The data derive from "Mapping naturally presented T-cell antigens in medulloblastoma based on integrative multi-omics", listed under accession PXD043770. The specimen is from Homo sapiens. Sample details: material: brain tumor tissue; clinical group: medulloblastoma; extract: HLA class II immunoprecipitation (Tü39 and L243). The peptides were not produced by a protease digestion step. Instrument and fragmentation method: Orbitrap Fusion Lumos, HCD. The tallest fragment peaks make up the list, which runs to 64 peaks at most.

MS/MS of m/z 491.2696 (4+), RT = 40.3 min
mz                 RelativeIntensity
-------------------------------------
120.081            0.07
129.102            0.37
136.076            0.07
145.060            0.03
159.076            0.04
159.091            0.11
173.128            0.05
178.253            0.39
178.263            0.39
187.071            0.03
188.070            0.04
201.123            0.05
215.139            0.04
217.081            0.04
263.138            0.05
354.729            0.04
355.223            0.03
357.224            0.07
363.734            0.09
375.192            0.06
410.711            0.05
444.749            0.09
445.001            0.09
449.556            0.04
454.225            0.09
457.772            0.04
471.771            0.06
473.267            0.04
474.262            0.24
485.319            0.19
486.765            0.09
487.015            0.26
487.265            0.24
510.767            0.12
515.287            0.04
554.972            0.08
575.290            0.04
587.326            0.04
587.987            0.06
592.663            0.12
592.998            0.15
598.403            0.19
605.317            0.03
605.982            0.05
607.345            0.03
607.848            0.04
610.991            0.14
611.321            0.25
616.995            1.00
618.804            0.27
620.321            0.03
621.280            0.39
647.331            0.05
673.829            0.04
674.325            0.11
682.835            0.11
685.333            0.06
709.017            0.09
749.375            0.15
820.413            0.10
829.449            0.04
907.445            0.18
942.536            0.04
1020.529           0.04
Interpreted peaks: 621.280 -> y_4, 749.375 -> y_5 +K, 375.192 -> y_5 2+, 820.413 -> y_6 +A, 410.711 -> y_6 2+, 907.445 -> y_7 +S, 454.225 -> y_7 2+, 1020.529 -> y_8 +L, 510.767 -> y_8 2+, 575.290 -> y_9 2+ +E, 618.804 -> y_10 2+ +S, 682.835 -> y_11 2+ +Q, 587.987 -> y_14 3+ +RIK, 616.995 -> y_15 3+ +S, 201.123 -> b_2 +IS, 357.224 -> b_3 +R, 598.403 -> b_5 +IK, 363.734 -> b_6 2+ +Q, 942.536 -> b_8 +SE, 471.771 -> b_8 2+, 607.345 -> b_11 2+ +LSA, 673.829 -> y_11-H2O 2+, 674.325 -> y_11-NH3 2+, 354.729 -> b_6-H2O 2+, 355.223 -> b_6-NH3 2+, 173.128 -> a_2, 486.765 -> p-H2O 4+, 487.015 -> p-NH3 4+, 159.076 -> int(SA), 217.081 -> int(SE), 485.319 -> int(SRIK), 159.091 -> imm(W), 487.265 -> p-NH3 4+ M+1, 607.848 -> b_11 2+ M+1
Suggested sequence: ISRIKQSELSAKMREW 99%
Molecular formula: C85H144N26O25S | Share of listed intensity explained: 58% | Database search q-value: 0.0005 | Protein match: Apolipoprotein C-I (APOC1, P02654) | Residues: 52-67 | Taxon: Homo sapiens | Order not shown by the fragments: I4-K5, M13-W16